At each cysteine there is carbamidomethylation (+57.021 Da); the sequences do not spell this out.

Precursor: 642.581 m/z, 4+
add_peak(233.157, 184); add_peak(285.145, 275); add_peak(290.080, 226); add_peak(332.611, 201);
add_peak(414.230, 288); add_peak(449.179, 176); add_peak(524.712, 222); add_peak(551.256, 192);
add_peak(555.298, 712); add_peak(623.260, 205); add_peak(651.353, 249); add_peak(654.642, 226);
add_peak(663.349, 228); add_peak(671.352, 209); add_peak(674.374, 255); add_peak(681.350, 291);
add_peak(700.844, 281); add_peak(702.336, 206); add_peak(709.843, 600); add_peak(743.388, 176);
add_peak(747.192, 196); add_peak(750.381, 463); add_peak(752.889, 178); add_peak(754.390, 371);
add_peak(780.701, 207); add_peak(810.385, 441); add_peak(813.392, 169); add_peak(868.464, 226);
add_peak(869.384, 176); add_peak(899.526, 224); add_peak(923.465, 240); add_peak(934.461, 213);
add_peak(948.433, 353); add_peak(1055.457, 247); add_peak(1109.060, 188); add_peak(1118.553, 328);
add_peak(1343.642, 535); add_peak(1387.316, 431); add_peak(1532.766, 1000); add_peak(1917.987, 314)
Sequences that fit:
#1 RIGNNFMDGLKDGIILCEFINK | 90%
Chemical formula: C113H183N31O33S2
Matched intensity: 34%
Backbone bonds with an ion: 7 of 21
Source protein: Calponin-1 (Cnn1, Q08091)
Residues: 45-66
Species: Mus musculus
Precursor neutral mass: 2566.295 Da
Residues whose order the peaks leave open: R1-N5, F6-D8, G9-L10, K11-G13, E18-K22
Peak annotations: 551.256 -> b10-NH3²⁺, 555.298 -> b5, 700.844 -> b13-H2O²⁺, 709.843 -> b13²⁺, 810.385 -> y6, 923.465 -> y7, 948.433 -> b8, 1118.553 -> b10, 1343.642 -> b12-H2O, 1917.987 -> b17

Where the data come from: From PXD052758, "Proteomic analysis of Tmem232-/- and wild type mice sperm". The sample analysed here came from Mus musculus. The sample: material: sperm from caudal epididymis; time: 8 weeks old; multiplexed genotypes: Tmem232 knockout and wild type. The sample was digested using trypsin. Instrument | timsTOF Pro. Charge deconvolution was applied to those fragments whose charge was readable.